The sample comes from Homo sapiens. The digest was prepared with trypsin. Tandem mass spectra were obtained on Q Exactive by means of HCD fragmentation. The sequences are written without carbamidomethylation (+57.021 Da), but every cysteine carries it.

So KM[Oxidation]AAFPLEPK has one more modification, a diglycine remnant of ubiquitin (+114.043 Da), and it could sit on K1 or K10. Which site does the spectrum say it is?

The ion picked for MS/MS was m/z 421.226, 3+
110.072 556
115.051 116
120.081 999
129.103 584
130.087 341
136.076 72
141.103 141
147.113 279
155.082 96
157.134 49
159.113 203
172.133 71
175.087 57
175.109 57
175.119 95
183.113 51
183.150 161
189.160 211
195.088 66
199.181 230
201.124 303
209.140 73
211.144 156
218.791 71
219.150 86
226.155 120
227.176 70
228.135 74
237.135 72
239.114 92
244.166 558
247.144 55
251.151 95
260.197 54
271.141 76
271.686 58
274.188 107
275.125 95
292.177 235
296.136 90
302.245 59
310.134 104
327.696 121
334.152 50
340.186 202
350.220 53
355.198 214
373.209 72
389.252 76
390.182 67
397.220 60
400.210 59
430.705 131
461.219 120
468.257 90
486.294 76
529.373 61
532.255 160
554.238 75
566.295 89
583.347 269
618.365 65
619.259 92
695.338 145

Modified at K1: K[GG]M[Oxidation]AAFPLEPK. The site that agrees with y(1) at 147.113, y(2) at 244.166 and y(5) at 583.347 is K1 and not K10.

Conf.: almost certain
Interpreted peaks:
120.081	F immonium
129.103	y(1)-18
130.087	y(1)-17
147.113	y(1)
226.155	y(2)-18
244.166	y(2)
292.177	y(5)^2+
340.186	internal PLE
355.198	y(3)-18
373.209	y(3)
390.182	b(2)
397.220	b(3)-64
461.219	b(3)
468.257	b(4)-64
486.294	y(4)
532.255	b(4)
583.347	y(5)